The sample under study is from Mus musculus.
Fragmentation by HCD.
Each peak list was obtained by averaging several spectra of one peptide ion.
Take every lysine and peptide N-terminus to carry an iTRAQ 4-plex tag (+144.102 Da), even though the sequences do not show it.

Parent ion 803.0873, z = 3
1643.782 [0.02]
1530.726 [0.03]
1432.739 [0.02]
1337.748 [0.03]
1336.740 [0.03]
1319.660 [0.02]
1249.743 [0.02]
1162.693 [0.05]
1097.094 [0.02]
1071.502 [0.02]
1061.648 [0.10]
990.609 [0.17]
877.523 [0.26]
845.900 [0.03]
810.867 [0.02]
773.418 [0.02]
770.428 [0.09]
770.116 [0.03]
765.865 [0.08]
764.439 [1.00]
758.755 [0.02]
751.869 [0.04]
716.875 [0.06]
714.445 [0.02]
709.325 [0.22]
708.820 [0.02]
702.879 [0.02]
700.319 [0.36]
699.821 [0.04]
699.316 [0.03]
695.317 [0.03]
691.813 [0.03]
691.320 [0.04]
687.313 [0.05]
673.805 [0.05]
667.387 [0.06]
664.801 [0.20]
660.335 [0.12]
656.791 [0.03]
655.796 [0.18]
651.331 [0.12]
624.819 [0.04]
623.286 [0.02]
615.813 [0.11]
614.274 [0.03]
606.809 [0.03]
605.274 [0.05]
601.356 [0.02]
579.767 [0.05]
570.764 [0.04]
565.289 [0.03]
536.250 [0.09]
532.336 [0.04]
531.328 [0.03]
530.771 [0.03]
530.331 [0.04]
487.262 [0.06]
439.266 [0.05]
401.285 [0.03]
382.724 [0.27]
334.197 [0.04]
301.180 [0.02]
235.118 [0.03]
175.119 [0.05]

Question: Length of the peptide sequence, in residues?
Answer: Residue count: 19.

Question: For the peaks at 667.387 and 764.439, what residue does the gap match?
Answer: The difference is 97.052, which corresponds to proline (P), residue mass 97.053.

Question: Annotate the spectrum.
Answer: 764.44 y_6, 700.32 b_11-H2O 2+, 382.72 y_6 2+, 877.52 y_7, 709.33 b_11 2+, 664.80 b_10-H2O 2+, 990.61 y_8, 660.34 b_11-H3PO4 2+, 1061.65 y_9, 770.43 p-H3PO4 3+, 536.25 b_7 2+, 765.87 b_12 2+, 716.88 b_12-H3PO4 2+, 487.26 b_7-H3PO4 2+, 667.39 y_5, 1162.69 y_10, 439.27 y_7 2+, 175.12 y_1, 579.77 b_8 2+, 673.81 b_10 2+, 624.82 b_10-H3PO4 2+, 570.76 b_8-H2O 2+, 532.34 b_2, 530.33 y_4, 334.20 y_5 2+, 1337.75 y_12 iso1, 530.77 b_8-H3PO4 2+, 401.29 y_3, 1336.74 y_12, 531.33 y_9 2+, 614.27 b_9-H2O 2+, 1530.73 b_12, 235.12 internal-PH, 1071.50 b_7, 714.45 b_4-H3PO4, 601.36 b_3-H3PO4, 1432.74 b_12-H3PO4, 1319.66 b_11-H3PO4, 773.42 b_13-H3PO4 2+, 623.29 b_9 2+, 301.18 b_3-H3PO4 2+

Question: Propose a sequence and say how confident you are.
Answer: KDS[Phospho]LGSDSSTAIIPHELIR
Certainty: near certain

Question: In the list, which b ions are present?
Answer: b2, b7, b8, b9, b10, b11 and b12.